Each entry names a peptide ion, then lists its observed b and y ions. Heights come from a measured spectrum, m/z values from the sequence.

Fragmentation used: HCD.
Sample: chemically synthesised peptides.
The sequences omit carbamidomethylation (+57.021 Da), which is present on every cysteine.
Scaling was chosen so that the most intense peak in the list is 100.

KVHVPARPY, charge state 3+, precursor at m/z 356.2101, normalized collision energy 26
{183.118, 3} "b3²⁺"; {232.653, 2} "b4²⁺"; {279.134, 2} "y2"; {302.166, 71} "y5²⁺"; {351.700, 1} "y6²⁺";
{365.230, 50} "b3"; {435.235, 4} "y3"; {464.298, 6} "b4"; {469.764, 2} "y8²⁺"; {506.272, 20} "y4";
{603.325, 100} "y5"; {702.393, 2} "y6"

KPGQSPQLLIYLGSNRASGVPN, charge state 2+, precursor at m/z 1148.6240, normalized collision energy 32
{226.155, 37} "b2"; {230.114, 68} "y2"; {283.176, 11} "b3"; {411.235, 16} "b4"; {498.267, 68} "b5";
{723.378, 16} "b7"; {814.417, 5} "y8"; {836.462, 21} "b8"; {876.991, 5} "b16²⁺"; {901.449, 11} "y9";
{949.547, 32} "b9"; {956.026, 21} "b18²⁺"; {958.470, 53} "y10"; {984.537, 16} "b19²⁺"; {1034.071, 100} "b20²⁺";
{1036.050, 5} "y20²⁺"; {1062.631, 37} "b10"; {1071.554, 37} "y11"; {1082.597, 11} "b21²⁺"; {1084.577, 37} "y21²⁺";
{1225.694, 16} "b11"; {1234.617, 79} "y12"; {1338.778, 16} "b12"; {1347.702, 47} "y13"; {1460.786, 37} "y14";
{1573.870, 16} "y15"; {1701.928, 5} "y16"; {1798.981, 47} "y17"

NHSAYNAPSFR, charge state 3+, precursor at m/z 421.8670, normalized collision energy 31
{175.119, 17} "y1"; {252.109, 23} "b2"; {253.640, 22} "y4²⁺"; {322.187, 5} "y2"; {339.141, 10} "b3";
{409.219, 40} "y3"; {410.178, 20} "b4"; {506.272, 100} "y4"; {545.241, 7} "b10²⁺"; {573.242, 22} "b5";
{577.309, 8} "y5"; {687.284, 19} "b6"; {691.352, 3} "y6"; {758.322, 2} "b7"